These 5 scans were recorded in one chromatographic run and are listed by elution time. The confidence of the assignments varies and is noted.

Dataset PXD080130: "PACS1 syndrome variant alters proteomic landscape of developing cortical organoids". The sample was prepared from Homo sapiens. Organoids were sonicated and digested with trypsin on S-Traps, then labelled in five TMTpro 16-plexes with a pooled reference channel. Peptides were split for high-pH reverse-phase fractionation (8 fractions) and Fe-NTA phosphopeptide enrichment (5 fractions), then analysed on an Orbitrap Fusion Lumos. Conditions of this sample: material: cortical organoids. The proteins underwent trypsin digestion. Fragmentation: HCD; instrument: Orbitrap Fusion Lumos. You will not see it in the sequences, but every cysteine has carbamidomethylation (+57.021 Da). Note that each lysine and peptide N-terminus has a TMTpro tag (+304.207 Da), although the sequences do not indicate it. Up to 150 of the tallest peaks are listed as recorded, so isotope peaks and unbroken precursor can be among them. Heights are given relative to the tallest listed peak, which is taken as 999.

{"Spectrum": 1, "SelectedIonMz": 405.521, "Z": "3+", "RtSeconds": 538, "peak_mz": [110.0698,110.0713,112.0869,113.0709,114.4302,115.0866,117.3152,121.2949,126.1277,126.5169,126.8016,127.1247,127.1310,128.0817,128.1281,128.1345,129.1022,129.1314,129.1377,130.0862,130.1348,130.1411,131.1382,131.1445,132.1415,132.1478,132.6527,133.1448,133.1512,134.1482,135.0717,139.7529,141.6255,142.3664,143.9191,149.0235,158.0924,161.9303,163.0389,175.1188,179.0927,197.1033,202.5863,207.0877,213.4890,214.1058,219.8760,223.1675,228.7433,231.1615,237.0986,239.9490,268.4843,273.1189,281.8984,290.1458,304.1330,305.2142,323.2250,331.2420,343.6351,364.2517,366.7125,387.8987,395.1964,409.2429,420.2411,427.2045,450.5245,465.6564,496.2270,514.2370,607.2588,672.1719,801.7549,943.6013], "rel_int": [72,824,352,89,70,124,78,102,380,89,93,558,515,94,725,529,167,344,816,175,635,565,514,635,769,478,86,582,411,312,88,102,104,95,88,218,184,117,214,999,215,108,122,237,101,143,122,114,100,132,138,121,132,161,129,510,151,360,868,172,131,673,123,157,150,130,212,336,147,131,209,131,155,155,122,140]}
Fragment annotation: 175.1188 y1, 290.1458 y2, 427.2045 y3, 214.1058 y3^2+, 514.2370 y4, 158.0924 y1-NH3, 273.1189 y2-NH3, 496.2270 y4-H2O, 110.0713 imm. H, 112.0869 imm. R-NH3, 305.2142 cleaved tag, 126.1277 reporter ion, 127.1247 reporter ion, 127.1310 reporter ion, 128.1281 reporter ion, 128.1345 reporter ion, 129.1314 reporter ion, 129.1377 reporter ion, 130.1348 reporter ion, 130.1411 reporter ion, 131.1382 reporter ion, 131.1445 reporter ion, 132.1415 reporter ion, 132.1478 reporter ion, 133.1448 reporter ion, 133.1512 reporter ion, 134.1482 reporter ion
Matches:
* T(ph)SQSHDR - 35%
* TS(ph)QSHDR - 20%

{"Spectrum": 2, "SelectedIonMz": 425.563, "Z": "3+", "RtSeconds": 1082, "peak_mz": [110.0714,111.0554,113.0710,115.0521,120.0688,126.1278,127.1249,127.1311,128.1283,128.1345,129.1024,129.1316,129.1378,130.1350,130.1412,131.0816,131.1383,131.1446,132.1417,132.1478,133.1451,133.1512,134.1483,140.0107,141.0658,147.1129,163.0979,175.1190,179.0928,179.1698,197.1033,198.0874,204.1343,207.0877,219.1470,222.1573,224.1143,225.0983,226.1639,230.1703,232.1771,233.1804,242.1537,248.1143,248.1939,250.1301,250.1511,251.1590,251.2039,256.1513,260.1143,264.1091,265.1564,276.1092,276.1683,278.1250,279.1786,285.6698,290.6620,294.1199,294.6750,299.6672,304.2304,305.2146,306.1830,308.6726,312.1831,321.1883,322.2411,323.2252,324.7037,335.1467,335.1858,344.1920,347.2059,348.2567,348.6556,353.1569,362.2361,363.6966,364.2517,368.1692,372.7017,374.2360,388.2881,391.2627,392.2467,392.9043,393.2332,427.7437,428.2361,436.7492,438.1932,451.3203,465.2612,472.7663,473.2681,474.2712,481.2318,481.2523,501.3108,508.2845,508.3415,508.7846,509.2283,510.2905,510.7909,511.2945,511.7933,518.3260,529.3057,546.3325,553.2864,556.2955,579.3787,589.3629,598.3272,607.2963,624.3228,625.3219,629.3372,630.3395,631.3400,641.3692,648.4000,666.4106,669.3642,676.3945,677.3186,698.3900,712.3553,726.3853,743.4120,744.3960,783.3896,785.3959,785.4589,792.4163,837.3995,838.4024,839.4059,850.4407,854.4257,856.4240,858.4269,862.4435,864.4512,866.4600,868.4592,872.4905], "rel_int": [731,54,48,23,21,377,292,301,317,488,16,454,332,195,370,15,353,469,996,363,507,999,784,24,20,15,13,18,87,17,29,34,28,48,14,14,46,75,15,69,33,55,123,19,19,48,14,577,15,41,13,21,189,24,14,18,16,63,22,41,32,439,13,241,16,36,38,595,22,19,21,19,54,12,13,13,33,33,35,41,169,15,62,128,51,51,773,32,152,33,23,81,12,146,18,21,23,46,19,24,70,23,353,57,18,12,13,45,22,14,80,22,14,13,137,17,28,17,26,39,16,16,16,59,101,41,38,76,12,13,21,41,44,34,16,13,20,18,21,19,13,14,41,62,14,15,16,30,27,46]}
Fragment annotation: none
Matches: unassigned

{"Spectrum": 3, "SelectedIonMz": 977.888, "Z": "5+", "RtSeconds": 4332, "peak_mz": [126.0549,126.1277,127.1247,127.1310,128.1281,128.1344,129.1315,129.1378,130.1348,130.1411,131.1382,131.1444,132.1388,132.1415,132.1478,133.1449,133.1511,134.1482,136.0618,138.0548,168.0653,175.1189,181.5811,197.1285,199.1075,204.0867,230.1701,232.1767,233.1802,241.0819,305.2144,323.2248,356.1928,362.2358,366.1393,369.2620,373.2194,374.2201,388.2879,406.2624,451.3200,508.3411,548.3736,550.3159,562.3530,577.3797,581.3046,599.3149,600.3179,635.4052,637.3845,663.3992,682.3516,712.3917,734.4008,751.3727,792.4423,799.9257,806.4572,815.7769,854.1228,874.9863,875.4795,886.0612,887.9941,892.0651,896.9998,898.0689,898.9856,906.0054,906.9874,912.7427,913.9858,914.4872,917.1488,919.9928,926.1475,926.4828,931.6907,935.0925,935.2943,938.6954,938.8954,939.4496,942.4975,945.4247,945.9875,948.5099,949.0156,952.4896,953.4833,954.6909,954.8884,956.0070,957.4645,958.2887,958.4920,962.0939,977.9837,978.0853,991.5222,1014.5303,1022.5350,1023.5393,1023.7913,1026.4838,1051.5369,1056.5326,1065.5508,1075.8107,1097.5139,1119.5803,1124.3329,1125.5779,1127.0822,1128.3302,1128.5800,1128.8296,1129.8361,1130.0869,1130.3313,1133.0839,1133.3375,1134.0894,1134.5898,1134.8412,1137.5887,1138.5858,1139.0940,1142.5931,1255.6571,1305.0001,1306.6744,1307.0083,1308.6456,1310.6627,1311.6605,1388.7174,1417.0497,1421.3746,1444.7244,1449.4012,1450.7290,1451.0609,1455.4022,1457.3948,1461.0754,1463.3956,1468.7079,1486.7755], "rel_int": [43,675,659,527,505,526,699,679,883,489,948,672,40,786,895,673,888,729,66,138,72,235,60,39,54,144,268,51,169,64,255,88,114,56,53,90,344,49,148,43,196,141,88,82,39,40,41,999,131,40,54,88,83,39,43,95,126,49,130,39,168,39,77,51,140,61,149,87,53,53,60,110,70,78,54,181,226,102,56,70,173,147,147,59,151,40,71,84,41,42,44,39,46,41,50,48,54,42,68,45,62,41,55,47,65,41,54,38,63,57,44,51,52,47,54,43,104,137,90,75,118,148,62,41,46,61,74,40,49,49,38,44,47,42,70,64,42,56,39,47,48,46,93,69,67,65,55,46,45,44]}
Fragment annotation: none
Matches: no confident match

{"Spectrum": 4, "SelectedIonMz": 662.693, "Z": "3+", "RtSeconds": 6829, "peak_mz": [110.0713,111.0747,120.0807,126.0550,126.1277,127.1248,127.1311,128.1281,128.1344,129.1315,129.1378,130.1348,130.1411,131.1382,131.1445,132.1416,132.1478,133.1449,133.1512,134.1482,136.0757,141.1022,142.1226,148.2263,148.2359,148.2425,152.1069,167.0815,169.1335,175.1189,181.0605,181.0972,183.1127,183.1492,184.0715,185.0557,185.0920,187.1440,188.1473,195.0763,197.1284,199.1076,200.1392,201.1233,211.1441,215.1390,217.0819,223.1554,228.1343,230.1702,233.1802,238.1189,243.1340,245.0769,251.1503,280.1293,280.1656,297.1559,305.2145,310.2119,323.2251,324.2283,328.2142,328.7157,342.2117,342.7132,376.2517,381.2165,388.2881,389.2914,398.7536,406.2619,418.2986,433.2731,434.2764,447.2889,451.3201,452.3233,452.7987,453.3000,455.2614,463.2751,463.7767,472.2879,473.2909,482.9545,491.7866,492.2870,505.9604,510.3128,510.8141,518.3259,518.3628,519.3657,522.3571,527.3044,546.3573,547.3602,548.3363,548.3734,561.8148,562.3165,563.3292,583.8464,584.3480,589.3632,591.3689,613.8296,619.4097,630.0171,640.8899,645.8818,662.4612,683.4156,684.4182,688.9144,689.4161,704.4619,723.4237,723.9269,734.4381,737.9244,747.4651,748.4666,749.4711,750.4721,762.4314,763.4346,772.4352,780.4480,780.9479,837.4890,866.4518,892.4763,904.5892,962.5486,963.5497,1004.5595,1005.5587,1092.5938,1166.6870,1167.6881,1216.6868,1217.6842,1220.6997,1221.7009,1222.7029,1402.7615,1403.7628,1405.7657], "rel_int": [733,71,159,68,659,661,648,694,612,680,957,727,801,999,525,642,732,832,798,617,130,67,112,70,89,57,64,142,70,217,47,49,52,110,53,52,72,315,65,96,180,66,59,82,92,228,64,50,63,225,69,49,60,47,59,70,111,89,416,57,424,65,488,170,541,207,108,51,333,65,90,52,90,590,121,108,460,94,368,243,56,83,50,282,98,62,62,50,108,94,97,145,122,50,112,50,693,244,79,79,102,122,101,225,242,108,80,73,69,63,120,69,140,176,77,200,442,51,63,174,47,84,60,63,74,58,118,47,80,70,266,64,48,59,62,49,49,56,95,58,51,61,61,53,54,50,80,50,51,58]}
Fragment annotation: 451.3201 y1, 418.2986 b1, 546.3573 b2, 683.4156 b3, 342.2117 b3^2+, 398.7536 b4^2+, 463.2751 b5^2+, 518.3628 a2, 110.0713 imm. H, 120.0807 imm. F, 305.2145 cleaved tag, 126.1277 reporter ion, 127.1248 reporter ion, 127.1311 reporter ion, 128.1281 reporter ion, 128.1344 reporter ion, 129.1315 reporter ion, 129.1378 reporter ion, 130.1348 reporter ion, 130.1411 reporter ion, 131.1382 reporter ion, 131.1445 reporter ion, 132.1416 reporter ion, 132.1478 reporter ion, 133.1449 reporter ion, 133.1512 reporter ion, 134.1482 reporter ion, 111.0747 imm. H isotope, 342.7132 b3^2+ isotope, 452.3233 y1 isotope, 463.7767 b5^2+ isotope, 519.3657 a2 isotope, 547.3602 b2 isotope, 684.4182 b3 isotope
Matches:
* IQHLEFSCSEK - 50%

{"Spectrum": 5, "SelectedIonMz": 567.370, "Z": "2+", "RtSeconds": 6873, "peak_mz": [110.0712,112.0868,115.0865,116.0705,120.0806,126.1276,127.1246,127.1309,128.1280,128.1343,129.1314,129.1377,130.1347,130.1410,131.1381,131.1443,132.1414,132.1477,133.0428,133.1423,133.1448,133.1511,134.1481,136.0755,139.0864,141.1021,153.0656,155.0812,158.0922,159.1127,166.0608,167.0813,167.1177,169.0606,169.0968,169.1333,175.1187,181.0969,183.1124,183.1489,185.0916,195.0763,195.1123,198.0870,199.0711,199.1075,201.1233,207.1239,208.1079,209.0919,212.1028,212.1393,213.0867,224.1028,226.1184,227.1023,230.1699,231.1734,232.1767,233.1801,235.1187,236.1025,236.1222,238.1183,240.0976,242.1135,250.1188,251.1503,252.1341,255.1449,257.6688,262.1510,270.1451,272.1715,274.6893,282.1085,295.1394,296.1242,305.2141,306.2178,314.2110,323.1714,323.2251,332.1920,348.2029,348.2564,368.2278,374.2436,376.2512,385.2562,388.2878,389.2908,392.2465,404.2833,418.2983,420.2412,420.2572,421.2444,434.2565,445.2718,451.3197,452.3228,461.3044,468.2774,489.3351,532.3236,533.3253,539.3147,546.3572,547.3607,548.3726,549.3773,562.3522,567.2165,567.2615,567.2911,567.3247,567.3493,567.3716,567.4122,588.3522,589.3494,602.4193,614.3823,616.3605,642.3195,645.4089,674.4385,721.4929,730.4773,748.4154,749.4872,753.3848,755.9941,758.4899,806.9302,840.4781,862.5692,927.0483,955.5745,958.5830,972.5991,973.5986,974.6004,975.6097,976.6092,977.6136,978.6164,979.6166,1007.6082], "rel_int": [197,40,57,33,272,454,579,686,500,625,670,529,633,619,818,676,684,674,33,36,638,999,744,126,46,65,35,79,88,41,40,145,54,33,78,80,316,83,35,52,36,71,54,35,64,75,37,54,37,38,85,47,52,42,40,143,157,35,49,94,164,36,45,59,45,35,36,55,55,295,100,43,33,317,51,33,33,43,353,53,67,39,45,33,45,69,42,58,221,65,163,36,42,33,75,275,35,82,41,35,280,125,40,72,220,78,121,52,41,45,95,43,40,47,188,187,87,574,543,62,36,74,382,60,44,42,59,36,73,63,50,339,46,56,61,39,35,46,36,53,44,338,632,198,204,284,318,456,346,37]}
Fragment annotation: 175.1187 y1, 272.1715 y2, 385.2562 y3, 532.3236 y4, 645.4089 y5, 758.4899 y6, 376.2512 b1, 489.3351 b2, 602.4193 b3, 749.4872 b4, 862.5692 b5, 158.0922 y1-NH3, 255.1449 y2-NH3, 368.2278 y3-NH3, 348.2564 a1, 721.4929 a4, 567.3716 precursor^2+, 374.2436 int. LLF, 112.0868 imm. R-NH3, 120.0806 imm. F, 305.2141 cleaved tag, 126.1276 reporter ion, 127.1246 reporter ion, 127.1309 reporter ion, 128.1280 reporter ion, 128.1343 reporter ion, 129.1314 reporter ion, 129.1377 reporter ion, 130.1347 reporter ion, 130.1410 reporter ion, 131.1381 reporter ion, 131.1443 reporter ion, 132.1414 reporter ion, 132.1477 reporter ion, 133.1423 reporter ion, 133.1448 reporter ion, 133.1511 reporter ion, 134.1481 reporter ion, 306.2178 cleaved tag isotope
Matches:
* ALLFIPR - 90%
PTMs: only the fixed ones
Elemental formula: C49[13C]7H93N11[15N]2O11
Residues the ladder does not order: none